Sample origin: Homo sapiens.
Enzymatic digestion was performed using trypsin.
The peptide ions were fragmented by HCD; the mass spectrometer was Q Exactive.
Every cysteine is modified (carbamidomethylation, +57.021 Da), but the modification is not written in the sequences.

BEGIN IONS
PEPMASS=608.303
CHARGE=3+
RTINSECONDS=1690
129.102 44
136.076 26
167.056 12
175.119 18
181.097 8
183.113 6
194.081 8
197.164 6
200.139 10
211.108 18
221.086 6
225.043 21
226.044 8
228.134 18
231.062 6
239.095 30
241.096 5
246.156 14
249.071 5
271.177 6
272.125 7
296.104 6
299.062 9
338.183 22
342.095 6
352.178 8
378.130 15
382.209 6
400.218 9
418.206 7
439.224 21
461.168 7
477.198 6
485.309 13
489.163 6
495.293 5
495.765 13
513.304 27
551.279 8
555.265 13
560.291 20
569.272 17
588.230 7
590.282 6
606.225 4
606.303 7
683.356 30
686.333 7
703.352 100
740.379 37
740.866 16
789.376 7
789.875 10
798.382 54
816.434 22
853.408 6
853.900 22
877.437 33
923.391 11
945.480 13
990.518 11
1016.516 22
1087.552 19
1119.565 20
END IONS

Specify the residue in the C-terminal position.
Arginine, written R.

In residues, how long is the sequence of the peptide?
15 residues long.

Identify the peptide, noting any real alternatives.
* VQDDFVEIHGKHNER, secure

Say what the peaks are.
ion	m/z
b12(2+)	703.352
y13(2+)	798.382
y6	740.379
y7	877.437
y5	683.356
y14-NH3(2+)	853.900
y7(2+)	439.224
y9(2+)	560.291
y9	1119.565
b2	228.134
b2-NH3	211.108
y1	175.119
y12(2+)	740.866
internal-DDF	378.130
y8(2+)	495.765
y4	555.265
y8	990.518
y13-NH3(2+)	789.875
a2	200.139
y9-H2O(2+)	551.279
b5-NH3	588.230
y3	418.206
y13-H2O(2+)	789.376
internal-DDFV	477.198
y14-H2O(2+)	853.408
internal-DD	231.062

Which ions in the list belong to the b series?
b2 and b12.

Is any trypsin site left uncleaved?
1 found, after K11.

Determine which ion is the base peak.
mz=703.352; ion=b12(2+); description=the first 12 residues (VQDDFVEIHGKH), charge 2+

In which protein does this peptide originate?
Alpha-crystallin A chain (CRYAA, P02489), residues 89 to 103.